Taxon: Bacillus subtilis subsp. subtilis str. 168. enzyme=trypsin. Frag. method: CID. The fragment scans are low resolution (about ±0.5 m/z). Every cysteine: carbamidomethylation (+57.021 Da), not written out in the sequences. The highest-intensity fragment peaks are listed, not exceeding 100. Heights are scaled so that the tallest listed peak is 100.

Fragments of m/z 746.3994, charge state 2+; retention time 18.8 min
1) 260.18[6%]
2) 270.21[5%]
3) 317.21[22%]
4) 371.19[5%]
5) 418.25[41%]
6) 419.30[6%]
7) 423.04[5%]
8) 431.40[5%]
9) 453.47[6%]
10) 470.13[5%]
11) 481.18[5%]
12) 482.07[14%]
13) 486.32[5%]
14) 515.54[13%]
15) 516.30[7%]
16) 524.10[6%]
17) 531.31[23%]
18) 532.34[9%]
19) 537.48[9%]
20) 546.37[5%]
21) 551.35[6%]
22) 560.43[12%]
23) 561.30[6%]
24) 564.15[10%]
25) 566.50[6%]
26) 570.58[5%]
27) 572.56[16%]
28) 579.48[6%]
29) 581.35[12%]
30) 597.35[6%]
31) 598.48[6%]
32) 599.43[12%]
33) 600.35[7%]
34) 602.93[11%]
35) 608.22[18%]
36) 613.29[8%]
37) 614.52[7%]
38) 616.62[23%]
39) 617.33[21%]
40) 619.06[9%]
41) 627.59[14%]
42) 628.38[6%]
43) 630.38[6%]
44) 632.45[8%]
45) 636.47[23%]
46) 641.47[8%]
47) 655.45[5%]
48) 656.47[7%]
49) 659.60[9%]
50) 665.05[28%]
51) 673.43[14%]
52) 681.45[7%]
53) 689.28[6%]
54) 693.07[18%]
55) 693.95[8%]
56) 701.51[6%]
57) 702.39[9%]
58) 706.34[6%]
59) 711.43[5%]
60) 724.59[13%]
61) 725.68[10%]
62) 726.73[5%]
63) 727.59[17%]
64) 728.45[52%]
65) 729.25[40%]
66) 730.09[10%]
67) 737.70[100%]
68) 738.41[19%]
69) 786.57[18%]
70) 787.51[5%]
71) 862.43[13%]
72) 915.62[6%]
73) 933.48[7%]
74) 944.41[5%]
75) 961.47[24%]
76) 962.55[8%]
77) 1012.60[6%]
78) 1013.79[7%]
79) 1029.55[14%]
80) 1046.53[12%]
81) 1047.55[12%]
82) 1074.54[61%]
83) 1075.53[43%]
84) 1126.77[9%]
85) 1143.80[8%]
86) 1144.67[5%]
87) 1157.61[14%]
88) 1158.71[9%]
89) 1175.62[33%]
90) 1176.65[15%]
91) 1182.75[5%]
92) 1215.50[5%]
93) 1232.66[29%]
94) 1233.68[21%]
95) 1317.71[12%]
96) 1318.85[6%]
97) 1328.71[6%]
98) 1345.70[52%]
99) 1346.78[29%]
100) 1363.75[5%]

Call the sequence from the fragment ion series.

Charge 2+ and m/z 746.3994 put the neutral mass of the precursor at 1490.784 Da.

We read the y series from the C-terminus, starting from water plus a proton (19.018):
y2 260.18: +241.16 = perhaps K/Q + L/I (order unknown)
y3 317.21: +57.03 = G
y4 418.25: +101.04 = T
y5 531.31: +113.06 = L/I
y6 630.38: +99.07 = V
y7 786.57: +156.19 = R
y8 915.62: +129.05 = E
y9 1029.55: +113.93 = N
y10 1143.80: +114.25 = N
What remains between the final y ion and the whole peptide (MH+)? 347.99 = an unassigned stretch

Starting from a proton (1.007), the b series reads from the N-terminus:
b 706.34: +705.33 = an unassigned stretch
b 862.43: +156.09 = R
b 961.47: +99.04 = V
b 1074.54: +113.07 = L/I
b 1175.62: +101.08 = T
b 1232.66: +57.04 = G
b 1345.70: +113.04 = L/I
Gap from the last b ion to MH+ - H2O: 128.08 = K/Q

Sequence with mass gaps: (347.99 Da)NNERVLTGL(K/Q). Leu and Ile weigh the same, so both are written L.

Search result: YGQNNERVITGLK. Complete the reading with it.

YGQ accounts for the 347.99 gap (calc. 348.143).
Calculated mass 1490.784 Da; observed 1490.784 Da.

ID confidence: 99%
Assigned peaks:
y_2	260.18
y_3	317.21
y_4	418.25
y_4 13C	419.30
y_9++	515.54
y_5	531.31
y_5 13C	532.34
y_10++	572.56
y_6	630.38
y_11++	636.47
y_12++	665.05
b_12++	673.43
b_6-NH3	689.28
b_6	706.34
precursor-H2O++	737.70
y_7	786.57
y_7 13C	787.51
b_7	862.43
y_8	915.62
a_8	933.48
b_8-NH3	944.41
b_8	961.47
b_8 13C	962.55
y_9-NH3	1012.60
y_9	1029.55
a_9	1046.53
b_9	1074.54
b_9 13C	1075.53
y_10	1143.80
y_10 13C	1144.67
b_10-H2O	1157.61
b_10-H2O 13C	1158.71
b_10	1175.62
b_10 13C	1176.65
b_11-NH3	1215.50
b_11	1232.66
b_11 13C	1233.68
a_12	1317.71
b_12	1345.70
b_12 13C	1346.78